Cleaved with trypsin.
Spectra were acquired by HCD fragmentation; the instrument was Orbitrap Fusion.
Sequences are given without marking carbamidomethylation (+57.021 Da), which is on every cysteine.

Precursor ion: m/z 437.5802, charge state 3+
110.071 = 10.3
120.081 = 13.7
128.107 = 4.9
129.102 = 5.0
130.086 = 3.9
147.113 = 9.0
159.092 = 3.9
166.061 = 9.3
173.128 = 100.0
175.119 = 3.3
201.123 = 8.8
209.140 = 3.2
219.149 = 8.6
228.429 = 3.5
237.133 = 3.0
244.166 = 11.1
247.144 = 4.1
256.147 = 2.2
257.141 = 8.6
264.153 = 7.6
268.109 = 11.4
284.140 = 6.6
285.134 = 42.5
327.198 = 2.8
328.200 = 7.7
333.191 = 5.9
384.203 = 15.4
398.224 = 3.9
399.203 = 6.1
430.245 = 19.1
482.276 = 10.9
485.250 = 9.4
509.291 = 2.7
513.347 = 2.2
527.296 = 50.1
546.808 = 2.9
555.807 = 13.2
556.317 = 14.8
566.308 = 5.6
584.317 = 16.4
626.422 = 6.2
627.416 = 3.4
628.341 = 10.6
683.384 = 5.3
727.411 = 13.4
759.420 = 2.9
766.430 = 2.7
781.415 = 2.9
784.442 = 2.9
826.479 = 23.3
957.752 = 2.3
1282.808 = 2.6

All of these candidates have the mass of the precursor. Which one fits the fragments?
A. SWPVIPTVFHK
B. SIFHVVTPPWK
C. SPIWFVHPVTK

Option B. Counting the matched b and y ions gives 2 for A, 15 for B and 1 for C.

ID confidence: almost certain, 99%
Annotation:
147.113 y1
333.191 y2
430.245 y3
527.296 y4
264.153 y4²⁺
628.341 y5
727.411 y6
826.479 y7
482.276 y8²⁺
555.807 y9²⁺
201.123 b2
485.250 b4
584.317 b5
683.384 b6
784.442 b7
129.102 y1-H2O
130.086 y1-NH3
546.808 y9-H2O²⁺
566.308 b5-H2O
766.430 b7-H2O
173.128 a2
209.140 int. HV-CO
237.133 int. HV
257.141 int. FH-CO
284.140 int. PW
285.134 int. FH
384.203 int. FHV
110.071 immonium H
120.081 immonium F
159.092 immonium W